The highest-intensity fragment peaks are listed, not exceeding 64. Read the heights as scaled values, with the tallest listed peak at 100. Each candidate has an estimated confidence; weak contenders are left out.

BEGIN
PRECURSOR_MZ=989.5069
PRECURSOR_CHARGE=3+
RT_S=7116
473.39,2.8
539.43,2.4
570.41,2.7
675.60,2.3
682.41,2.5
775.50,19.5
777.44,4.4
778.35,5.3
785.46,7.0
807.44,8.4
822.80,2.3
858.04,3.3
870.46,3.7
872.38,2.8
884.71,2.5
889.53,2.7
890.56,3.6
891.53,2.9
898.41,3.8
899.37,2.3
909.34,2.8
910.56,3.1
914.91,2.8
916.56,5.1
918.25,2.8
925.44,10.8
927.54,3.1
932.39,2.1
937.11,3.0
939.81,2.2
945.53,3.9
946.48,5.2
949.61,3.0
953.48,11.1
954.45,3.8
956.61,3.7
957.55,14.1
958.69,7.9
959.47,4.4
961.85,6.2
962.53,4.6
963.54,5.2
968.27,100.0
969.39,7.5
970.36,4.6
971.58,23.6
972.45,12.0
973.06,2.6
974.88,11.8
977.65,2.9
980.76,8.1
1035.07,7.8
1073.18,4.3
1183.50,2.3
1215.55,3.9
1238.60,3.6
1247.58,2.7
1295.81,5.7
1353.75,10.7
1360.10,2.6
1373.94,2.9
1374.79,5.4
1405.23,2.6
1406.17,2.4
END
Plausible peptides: {"(tmt)-M(ox)AAYTDEGGK(tmt)DGPEFTFTTPK(tmt)": 0.90}
Modifications: a TMT 6/10/11-plex tag on the N-terminus, oxidation on M1, a TMT 6/10/11-plex tag on K10 and a TMT 6/10/11-plex tag on K21
Mass error: +0.0 ppm
Intensity explained: 12%
Cleavages seen: 6 of 20
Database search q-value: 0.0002
From protein: Interleukin-6 receptor subunit beta (Il6st, Q00560)
Organism: Mus musculus
Measured neutral mass: 2965.499 Da
Order not shown by the fragments: A2-Y4, T5-D6, E7-D11, G12-T16, F17-T19, P20-K21
Assignments:
y2: 473.39
b4: 682.41
b11 2+: 807.44
b6: 898.41
b6 isotope: 899.37
y15 2+: 1035.07
b16 2+: 1073.18
b19 2+: 1247.58
y20 2+: 1295.81
y10: 1353.75

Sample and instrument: Sample from Mus musculus. Sample conditions: strain: NIH3T3; material: cell lysate; extract: biotinylated 20(S)-hydroxycholesterol probe pulldown; method: TMT6plex labelling, real-time search. The sample was digested using trypsin. Peptides were fragmented with CID. Fragment tolerance: 0.5 m/z.